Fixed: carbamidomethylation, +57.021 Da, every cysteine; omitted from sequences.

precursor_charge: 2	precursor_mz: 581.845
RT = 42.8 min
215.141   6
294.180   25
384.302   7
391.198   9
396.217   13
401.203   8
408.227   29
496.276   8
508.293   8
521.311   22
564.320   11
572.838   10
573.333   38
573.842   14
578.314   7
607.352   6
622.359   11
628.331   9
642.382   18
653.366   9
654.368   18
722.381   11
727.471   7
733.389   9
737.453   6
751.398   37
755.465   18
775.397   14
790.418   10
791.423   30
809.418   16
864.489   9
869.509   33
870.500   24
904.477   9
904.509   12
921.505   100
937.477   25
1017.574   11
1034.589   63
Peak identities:
215.141 internal-TI
294.180 y2
391.198 y3-NH3
401.203 internal-GIET
408.227 y3
521.311 y4
572.838 precursor-H2O^2
573.333 precursor-NH3^2
622.359 y5
642.382 b6
727.471 a7
733.389 y6-H2O
737.453 b7-H2O
751.398 y6
755.465 b7
864.489 y7
869.509 b8
904.477 y8-NH3
921.505 y8
1017.574 y9-NH3
1034.589 y9
ID: KIGIETINFK 0.99
Modifications: none; Formula: C54H91N13O15; Calculated mass: 1161.6758 Da; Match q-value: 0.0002; Precursor neutral mass: 1161.675 Da; Order not shown by the fragments: F9-K10

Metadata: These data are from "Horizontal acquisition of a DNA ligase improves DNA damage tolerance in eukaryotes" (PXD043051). Taxon: Adineta vaga. Experimental condition: material: whole animal soluble protein extract. The proteins had been digested by trypsin. Run on timsTOF Pro.